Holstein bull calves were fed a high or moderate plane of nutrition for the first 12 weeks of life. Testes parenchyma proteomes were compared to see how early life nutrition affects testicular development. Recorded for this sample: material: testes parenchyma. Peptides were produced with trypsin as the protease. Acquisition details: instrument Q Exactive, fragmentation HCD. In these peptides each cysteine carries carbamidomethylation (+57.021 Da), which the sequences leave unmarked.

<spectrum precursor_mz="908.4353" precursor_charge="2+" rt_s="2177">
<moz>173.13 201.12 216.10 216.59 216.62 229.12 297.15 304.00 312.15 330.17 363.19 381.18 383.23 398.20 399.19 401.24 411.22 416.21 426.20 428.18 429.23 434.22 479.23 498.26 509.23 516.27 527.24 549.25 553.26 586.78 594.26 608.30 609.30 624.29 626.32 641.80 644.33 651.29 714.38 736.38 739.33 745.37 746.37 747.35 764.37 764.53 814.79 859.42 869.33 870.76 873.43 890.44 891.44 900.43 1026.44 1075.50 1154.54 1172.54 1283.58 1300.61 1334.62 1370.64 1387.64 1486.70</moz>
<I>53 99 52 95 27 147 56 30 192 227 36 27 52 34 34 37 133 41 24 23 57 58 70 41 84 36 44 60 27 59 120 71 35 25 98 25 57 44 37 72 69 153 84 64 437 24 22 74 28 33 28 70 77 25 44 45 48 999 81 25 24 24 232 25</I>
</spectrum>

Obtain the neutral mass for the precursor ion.
Result 1814.856 Da; calc: (m/z − 1.00728) × 2.

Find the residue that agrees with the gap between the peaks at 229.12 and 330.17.
The spacing comes out at 101.05. That corresponds to threonine (T), residue mass 101.05.

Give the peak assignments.
363.19 (y3); 434.22 (y4); 549.25 (y5); 745.37 (y7); 859.42 (y8); 1075.50 (y10); 1172.54 (y11); 586.78 (y11²⁺); 1300.61 (y12); 1387.64 (y13); 1486.70 (y14); 229.12 (b2); 330.17 (b3); 429.23 (b4); 516.27 (b5); 644.33 (b6); 416.21 (y4-H2O); 1154.54 (y11-H2O); 1283.58 (y12-NH3); 641.80 (y12-H2O²⁺); 312.15 (b3-H2O); 411.22 (b4-H2O); 498.26 (b5-H2O); 626.32 (b6-H2O); 201.12 (a2); 401.24 (a4); 216.10 (SQ internal); 426.20 (NPVD internal); 428.18 (PSEN internal)

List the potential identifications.
VETVSQPSENPVDATDK (very high)